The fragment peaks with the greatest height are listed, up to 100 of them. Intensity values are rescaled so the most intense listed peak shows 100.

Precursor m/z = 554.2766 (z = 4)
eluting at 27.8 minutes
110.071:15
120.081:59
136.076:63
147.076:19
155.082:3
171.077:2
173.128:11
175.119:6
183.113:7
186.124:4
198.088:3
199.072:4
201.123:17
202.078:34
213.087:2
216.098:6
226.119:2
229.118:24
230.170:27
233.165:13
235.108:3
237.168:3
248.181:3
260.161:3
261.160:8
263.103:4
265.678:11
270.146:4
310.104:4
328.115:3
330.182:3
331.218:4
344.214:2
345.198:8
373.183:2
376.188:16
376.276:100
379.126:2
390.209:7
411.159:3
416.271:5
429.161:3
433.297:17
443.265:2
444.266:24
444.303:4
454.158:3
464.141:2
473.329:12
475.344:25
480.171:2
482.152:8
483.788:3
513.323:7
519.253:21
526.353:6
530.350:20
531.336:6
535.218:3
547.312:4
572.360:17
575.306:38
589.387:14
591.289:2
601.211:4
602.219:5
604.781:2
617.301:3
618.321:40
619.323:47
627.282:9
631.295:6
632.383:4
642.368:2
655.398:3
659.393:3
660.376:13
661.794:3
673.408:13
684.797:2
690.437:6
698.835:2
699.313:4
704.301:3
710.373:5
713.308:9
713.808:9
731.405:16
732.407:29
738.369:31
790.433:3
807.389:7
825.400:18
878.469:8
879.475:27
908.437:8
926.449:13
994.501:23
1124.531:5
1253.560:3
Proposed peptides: {"[+229.1629]-TISEYN[+0.9840]ADHYMEPGK[+229.1629]": "95%"}
Formula: C92[13C]8H150N20[15N]2O32S
Matched intensity: 27%
Backbone bonds with an ion: 11 of 14
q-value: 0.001
Fragment assignments:
* 376.276 = y1
* 136.076 = imm Y
* 230.170 = cleaved tag
* 530.350 = y3
* 433.297 = y2
* 110.071 = imm H
* 660.376 = b4
* 265.678 = y3++
* 513.323 = b3-H2O
* 531.336 = b3
* 631.295 = b9++
* 416.271 = y2-NH3
* 1124.531 = b8
* 331.218 = b1
* 632.383 = a4
* 444.303 = b2
* 659.393 = y4
* 790.433 = y5
* 642.368 = b4-H2O

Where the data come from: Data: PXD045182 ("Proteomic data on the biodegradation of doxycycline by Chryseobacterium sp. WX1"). The biological source of the sample is Chryseobacterium sp. P567. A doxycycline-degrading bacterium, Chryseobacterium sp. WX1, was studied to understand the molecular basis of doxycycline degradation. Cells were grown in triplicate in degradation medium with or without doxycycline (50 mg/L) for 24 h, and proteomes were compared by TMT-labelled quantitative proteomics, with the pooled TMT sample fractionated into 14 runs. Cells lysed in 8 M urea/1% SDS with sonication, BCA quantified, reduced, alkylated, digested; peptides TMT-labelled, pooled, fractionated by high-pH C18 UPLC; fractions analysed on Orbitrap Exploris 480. The protease used was trypsin. The instrument was Orbitrap Exploris 480, and the fragmentation method was HCD.